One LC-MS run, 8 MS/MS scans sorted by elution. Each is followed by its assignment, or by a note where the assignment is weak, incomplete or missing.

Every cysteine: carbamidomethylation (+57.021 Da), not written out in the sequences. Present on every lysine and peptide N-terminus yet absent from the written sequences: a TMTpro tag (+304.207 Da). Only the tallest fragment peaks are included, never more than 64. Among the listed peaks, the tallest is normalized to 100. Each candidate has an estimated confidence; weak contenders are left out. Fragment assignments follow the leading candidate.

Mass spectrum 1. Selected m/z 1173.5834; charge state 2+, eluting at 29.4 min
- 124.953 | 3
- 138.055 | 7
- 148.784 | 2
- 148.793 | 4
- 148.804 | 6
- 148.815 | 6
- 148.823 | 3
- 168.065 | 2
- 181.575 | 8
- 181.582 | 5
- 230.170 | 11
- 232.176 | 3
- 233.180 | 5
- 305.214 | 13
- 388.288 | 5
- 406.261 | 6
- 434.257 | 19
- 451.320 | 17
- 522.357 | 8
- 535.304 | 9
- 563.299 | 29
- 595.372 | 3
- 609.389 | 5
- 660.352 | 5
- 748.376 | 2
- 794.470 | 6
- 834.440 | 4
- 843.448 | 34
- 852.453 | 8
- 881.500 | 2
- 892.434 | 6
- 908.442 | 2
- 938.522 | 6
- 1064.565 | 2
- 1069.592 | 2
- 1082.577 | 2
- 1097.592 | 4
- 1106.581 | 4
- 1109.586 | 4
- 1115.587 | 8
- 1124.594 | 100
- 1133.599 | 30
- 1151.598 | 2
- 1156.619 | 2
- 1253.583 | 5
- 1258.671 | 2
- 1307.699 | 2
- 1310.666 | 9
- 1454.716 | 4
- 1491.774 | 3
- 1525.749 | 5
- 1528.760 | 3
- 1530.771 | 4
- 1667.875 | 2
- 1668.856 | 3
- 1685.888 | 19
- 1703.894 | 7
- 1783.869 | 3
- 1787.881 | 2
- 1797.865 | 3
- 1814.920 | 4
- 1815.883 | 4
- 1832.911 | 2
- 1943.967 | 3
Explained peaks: 305.214 cleaved tag, 406.261 a1, 434.257 b1, 451.320 y1, 522.357 y2, 535.304 a2, 563.299 b2, 609.389 y3, 660.352 b3, 794.470 y6, 843.448 y16-H3PO4(2+), 881.500 y7, 892.434 y16(2+), 938.522 y8, 1064.565 y10-H2O, 1069.592 a7, 1082.577 y10, 1097.592 b7, 1124.594 p-H3PO4(2+), 1151.598 y11-H3PO4, 1307.699 y12-H3PO4, 1310.666 b10-H3PO4, 1454.716 b12-H3PO4, 1491.774 y14-H3PO4, 1685.888 y16-H3PO4, 1783.869 y16, 1797.865 b17-H3PO4, 1814.920 y17-H3PO4
Best candidate: EEPPPSRS(+79.97)GSGSGGASAK
How sure: 70%
Lower-ranked matches: EEPPPSRSGS(+79.97)GSGGASAK 25%
The site of the modification is ambiguous.
Species: Mus musculus

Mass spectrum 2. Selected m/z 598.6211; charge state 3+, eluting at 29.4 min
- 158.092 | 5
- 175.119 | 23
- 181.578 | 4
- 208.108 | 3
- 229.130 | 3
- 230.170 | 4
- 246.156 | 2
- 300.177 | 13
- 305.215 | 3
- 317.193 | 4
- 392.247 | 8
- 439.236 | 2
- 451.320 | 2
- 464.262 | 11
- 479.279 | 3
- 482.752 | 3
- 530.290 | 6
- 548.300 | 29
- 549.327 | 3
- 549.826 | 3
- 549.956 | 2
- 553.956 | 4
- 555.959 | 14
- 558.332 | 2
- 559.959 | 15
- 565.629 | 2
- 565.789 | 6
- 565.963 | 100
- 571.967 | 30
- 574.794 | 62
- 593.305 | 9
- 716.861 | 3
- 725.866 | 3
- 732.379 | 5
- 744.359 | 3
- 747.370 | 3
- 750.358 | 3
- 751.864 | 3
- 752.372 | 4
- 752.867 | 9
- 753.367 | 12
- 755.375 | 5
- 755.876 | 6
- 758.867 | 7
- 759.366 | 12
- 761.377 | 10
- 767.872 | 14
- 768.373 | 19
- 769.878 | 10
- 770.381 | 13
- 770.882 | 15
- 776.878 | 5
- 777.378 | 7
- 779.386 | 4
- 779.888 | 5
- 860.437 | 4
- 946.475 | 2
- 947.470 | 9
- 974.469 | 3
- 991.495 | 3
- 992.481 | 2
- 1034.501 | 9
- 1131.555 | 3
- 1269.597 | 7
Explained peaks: 158.092 y1-NH3, 175.119 y1, 229.130 y2-NH3, 246.156 y2, 305.215 cleaved tag, 317.193 y3, 392.247 b1, 439.236 y7(2+), 464.262 y4, 479.279 b2, 482.752 y8(2+), 548.300 b3-H3PO4, 565.789 y10-H2O(2+), 565.963 p-H3PO4(3+), 574.794 y10(2+), 593.305 y5, 725.866 b11-H3PO4(2+), 732.379 b5-H3PO4, 860.437 y7-NH3, 947.470 b7-H3PO4, 1034.501 y9-NH3, 1131.555 y10-NH3
Best candidate: SSS(+79.97)PSSQREFAAR
How sure: 99%
Lower-ranked matches: none
Mods: phosphorylation on S3; Elemental formula: C65[13C]7H118N21[15N]2O28P; Error: -0.8 ppm; Cleavages seen: 10 of 12; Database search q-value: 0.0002; Species: Mus musculus

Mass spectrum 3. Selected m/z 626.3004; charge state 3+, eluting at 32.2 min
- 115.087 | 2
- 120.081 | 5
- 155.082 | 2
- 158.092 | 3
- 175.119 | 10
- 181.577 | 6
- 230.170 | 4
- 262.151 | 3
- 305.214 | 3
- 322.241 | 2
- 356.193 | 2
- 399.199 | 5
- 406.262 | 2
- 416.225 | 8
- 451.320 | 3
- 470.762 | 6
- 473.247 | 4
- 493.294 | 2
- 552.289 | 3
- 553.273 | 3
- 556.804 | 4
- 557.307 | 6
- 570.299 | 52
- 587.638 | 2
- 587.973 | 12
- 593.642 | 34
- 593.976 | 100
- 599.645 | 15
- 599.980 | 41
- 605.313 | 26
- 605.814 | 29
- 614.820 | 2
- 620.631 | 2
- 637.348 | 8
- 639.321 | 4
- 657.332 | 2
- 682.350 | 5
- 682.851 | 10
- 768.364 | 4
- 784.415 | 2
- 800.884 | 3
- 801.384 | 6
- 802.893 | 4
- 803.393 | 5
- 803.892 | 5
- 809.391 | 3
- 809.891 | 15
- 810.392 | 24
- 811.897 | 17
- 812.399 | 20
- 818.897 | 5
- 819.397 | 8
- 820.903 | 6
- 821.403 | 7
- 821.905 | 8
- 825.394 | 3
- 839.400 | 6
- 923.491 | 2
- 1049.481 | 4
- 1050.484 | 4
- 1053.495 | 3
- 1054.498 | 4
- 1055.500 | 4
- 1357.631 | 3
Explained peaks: 120.081 imm F, 158.092 y1-NH3, 175.119 y1, 262.151 y2, 305.214 cleaved tag, 399.199 y4-NH3, 406.262 b1, 416.225 y4, 470.762 b6(2+), 473.247 y5, 493.294 b2, 552.289 y6-H2O, 553.273 y6-NH3, 570.299 y6, 593.642 p-H3PO4(3+), 605.313 b9-H3PO4(2+), 605.814 b9-H3PO4(2+)+i, 620.631 p-NH3(3+), 637.348 b4, 639.321 y7-H3PO4, 682.350 b11-H3PO4(2+), 768.364 y8-H3PO4, 784.415 b5, 839.400 y9-H3PO4, 923.491 b6-NH3
Best candidate: TSSGFRAES(+79.97)PGPGSR
How sure: 99%
Lower-ranked matches: none
Mods: phosphorylation on S9; Elemental formula: C69[13C]7H123N22[15N]2O29P; Error: -0.4 ppm; Cleavages seen: 10 of 14; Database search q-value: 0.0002; Species: Mus musculus

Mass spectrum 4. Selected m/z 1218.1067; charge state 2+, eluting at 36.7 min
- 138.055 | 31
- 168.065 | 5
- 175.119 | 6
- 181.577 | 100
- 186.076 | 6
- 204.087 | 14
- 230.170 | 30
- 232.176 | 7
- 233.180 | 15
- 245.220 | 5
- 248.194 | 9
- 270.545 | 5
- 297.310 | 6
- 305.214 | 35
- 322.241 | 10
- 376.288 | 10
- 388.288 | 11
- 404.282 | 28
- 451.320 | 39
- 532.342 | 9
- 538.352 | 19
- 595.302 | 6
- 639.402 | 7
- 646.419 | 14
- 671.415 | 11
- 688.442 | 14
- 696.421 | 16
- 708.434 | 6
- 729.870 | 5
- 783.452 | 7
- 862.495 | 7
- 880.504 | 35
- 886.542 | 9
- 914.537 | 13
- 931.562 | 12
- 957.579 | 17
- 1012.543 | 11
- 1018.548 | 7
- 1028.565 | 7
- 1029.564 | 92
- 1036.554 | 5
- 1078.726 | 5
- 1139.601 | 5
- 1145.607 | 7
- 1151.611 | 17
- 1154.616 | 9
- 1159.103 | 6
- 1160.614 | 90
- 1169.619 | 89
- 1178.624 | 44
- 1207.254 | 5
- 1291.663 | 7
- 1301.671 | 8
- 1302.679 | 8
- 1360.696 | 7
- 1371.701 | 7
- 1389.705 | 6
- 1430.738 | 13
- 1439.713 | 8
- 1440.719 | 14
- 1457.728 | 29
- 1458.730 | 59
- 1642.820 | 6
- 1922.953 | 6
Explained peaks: 305.214 cleaved tag, 376.288 a1, 404.282 b1, 451.320 y1, 532.342 b2, 538.352 y2, 639.402 y3, 671.415 b3-NH3, 688.442 b3, 696.421 y4, 783.452 y5, 862.495 y6-H2O, 880.504 y6, 886.542 a5, 914.537 b5, 1012.543 b6-NH3, 1029.564 b6, 1036.554 y8-H3PO4, 1169.619 b8-H2O, 1301.671 b10, 1302.679 b10+i, 1457.728 b12-H3PO4
Best candidate: VQRPEDASGGSS(+79.97)PSGTSK
How sure: 85%
Lower-ranked matches: VQRPEDASGGS(+79.97)SPSGTSK 10%
The site of the modification is ambiguous.
Mods: phosphorylation on S12; Elemental formula: C85[13C]14H166N25[15N]4O39P; Error: +0.1 ppm; Cleavages seen: 12 of 17; Species: Mus musculus

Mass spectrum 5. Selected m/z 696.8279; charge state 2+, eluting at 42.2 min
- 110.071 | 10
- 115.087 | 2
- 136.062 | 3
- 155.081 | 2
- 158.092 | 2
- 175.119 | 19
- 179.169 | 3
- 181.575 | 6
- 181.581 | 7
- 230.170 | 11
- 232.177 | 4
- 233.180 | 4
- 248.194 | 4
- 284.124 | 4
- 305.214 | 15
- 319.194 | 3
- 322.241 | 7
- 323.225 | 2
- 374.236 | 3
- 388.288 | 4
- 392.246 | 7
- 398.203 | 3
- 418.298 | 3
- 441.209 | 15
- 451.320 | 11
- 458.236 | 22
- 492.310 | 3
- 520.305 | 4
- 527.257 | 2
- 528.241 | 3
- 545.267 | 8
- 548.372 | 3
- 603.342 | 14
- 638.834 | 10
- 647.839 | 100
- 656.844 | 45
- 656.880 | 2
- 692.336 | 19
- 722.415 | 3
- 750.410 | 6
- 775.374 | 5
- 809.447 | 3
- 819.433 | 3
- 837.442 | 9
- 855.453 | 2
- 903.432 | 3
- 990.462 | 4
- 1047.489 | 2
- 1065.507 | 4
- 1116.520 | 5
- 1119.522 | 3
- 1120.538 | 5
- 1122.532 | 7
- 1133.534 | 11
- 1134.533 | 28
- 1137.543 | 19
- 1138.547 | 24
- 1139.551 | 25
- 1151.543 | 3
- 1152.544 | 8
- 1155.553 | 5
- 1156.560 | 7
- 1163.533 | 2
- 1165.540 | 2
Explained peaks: 155.081 PG internal, 158.092 y1-NH3, 175.119 y1, 284.124 PGE internal, 305.214 cleaved tag, 392.246 b1, 441.209 y4-NH3, 458.236 y4, 492.310 a2, 520.305 b2, 527.257 y5-H2O, 528.241 y5-NH3, 545.267 y5, 603.342 b3-H3PO4, 647.839 p-H3PO4(2+), 692.336 y6, 750.410 b4-H3PO4, 775.374 y7-H3PO4, 837.442 b5-H3PO4, 903.432 y8-H3PO4
Best candidate: SQT(+79.97)FSPGER
How sure: 99%
Lower-ranked matches: none
Mods: phosphorylation on T3; Elemental formula: C50[13C]7H91N14[15N]2O22P; Error: +0.4 ppm; Cleavages seen: 6 of 8; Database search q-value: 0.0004; Species: Mus musculus

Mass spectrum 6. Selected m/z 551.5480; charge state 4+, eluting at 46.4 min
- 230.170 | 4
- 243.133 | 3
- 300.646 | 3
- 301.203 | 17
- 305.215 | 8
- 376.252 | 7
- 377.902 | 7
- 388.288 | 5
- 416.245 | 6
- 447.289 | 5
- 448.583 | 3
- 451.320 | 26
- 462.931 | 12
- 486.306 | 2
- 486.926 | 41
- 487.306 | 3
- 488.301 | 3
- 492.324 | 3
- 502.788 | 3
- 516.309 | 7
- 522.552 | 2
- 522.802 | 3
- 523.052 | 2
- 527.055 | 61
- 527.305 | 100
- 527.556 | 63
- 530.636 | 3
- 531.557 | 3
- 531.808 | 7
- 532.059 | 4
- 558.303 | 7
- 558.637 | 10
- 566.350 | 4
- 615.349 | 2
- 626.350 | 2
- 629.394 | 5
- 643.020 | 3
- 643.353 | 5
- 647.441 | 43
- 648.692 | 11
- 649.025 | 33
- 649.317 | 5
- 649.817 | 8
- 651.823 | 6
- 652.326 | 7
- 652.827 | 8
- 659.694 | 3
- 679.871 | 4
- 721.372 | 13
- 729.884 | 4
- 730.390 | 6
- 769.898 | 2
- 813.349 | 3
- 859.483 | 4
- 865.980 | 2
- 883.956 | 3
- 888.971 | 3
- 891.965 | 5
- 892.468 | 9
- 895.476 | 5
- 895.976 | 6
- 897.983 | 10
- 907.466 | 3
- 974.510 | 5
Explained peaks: 305.215 cleaved tag, 376.252 b1, 377.902 y7(3+), 416.245 y8(3+), 447.289 b2, 451.320 y1, 488.301 y6(2+), 516.309 b3-H3PO4, 527.055 p-H3PO4(4+), 527.305 p-H3PO4(4+)+i, 527.556 p-H3PO4(4+)+2i, 530.636 y11(3+), 566.350 y7(2+), 615.349 y8-NH3(2+), 629.394 b4-H3PO4, 647.441 y3, 679.871 y9-NH3(2+), 729.884 b11-H3PO4(2+), 730.390 y10-NH3(2+), 859.483 b6-H3PO4, 974.510 b7-H3PO4
Best candidate: AAS(+79.97)LTEDRGRDPVK
How sure: 95%
Lower-ranked matches: AASLT(+79.97)EDRGRDPVK 5%
The site of the modification is ambiguous.
Mods: phosphorylation on S3; Elemental formula: C78[13C]14H158N23[15N]4O32P; Error: -1.2 ppm; Cleavages seen: 8 of 13; Species: Mus musculus

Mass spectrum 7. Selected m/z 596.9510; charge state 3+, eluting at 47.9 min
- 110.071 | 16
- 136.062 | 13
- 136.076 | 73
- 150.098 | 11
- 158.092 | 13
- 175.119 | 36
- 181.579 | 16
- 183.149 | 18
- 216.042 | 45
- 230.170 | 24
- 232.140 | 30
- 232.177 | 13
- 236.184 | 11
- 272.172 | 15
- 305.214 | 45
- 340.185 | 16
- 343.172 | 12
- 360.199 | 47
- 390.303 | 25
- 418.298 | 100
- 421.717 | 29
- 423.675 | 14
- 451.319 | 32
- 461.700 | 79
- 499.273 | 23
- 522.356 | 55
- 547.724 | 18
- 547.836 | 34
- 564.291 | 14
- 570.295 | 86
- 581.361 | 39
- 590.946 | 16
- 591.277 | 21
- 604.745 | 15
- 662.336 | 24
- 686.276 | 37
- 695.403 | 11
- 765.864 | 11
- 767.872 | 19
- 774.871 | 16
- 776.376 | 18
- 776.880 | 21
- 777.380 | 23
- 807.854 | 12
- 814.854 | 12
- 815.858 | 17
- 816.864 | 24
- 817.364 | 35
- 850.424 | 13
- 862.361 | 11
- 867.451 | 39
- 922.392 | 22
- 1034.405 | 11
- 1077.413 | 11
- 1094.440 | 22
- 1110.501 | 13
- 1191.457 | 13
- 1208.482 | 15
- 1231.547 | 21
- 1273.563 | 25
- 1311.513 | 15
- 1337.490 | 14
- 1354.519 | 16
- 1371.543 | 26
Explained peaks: 136.076 imm Y, 158.092 y1-NH3, 175.119 y1, 216.042 imm Y(ph), 232.140 y2, 305.214 cleaved tag, 340.185 y5(2+), 343.172 y3-NH3, 360.199 y3, 390.303 a1, 418.298 b1, 461.700 y6(2+), 499.273 y4-NH3, 547.724 y8(2+), 564.291 p-H3PO4(3+), 581.361 b2, 590.946 p-H2O(3+), 591.277 p-NH3(3+), 604.745 y9(2+), 662.336 y5-NH3, 686.276 y10(2+), 695.403 b3, 850.424 b5-NH3, 867.451 b5, 922.392 y6, 1077.413 y8-NH3, 1094.440 y8, 1191.457 y9-NH3, 1208.482 y9, 1354.519 y10-NH3, 1371.543 y10
Best candidate: IYNGDY(+79.97)YRQGR
How sure: 95%
Lower-ranked matches: none
Mods: phosphorylation on Y6; Elemental formula: C70[13C]7H115N20[15N]2O25P; Error: -0.3 ppm; Cleavages seen: 8 of 10; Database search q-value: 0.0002; Species: Mus musculus

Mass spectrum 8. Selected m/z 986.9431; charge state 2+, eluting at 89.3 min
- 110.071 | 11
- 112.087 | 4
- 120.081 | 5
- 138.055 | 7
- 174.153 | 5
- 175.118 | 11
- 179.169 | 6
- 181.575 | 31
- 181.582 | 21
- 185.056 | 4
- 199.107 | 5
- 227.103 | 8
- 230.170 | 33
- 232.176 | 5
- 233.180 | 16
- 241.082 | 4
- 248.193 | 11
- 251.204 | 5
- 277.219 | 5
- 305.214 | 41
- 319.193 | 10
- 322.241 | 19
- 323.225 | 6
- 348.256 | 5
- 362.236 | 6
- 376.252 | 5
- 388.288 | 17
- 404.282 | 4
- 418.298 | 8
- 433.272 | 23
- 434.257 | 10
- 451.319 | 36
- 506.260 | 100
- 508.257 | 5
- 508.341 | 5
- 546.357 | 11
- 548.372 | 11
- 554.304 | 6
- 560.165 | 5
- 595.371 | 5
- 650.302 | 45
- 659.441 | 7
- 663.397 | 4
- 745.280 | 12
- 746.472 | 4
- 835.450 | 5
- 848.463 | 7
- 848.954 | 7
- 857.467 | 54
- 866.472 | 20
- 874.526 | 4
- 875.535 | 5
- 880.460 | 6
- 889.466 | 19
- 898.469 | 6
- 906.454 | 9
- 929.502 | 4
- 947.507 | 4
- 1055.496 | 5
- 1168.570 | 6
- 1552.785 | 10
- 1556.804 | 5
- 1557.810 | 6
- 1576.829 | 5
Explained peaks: 112.087 imm R-NH3, 175.118 y1, 305.214 cleaved tag, 433.272 b1, 546.357 b2, 659.441 b3, 746.472 b4, 874.526 b5, 875.535 b5+i
Best candidate: QILSQS(+79.97)TDS(+79.97)LNM(+15.99)R
How sure: 35%
Lower-ranked matches: QILSQS(+79.97)T(+79.97)DSLNM(+15.99)R 35%; QILSQST(+79.97)DS(+79.97)LNM(+15.99)R 15%
The site of the modification is ambiguous.
Species: Mus musculus

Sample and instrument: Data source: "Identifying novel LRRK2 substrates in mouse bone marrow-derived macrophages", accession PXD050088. The sample material stems from Mus musculus. Cells lysed in urea buffer, reduced, alkylated, digested with LysC and trypsin, TMTpro 16-plex labelled and pooled. Phosphopeptides enriched by sequential metal oxide affinity chromatography (SMOAC), basic reversed-phase fractionated, analysed on an Orbitrap Eclipse with HCD MS2 or SPS MS3. Conditions of this sample: material: bone marrow-derived macrophages. Protein cleavage by trypsin. The instrument in this experiment was Orbitrap Eclipse; ions were fragmented by HCD.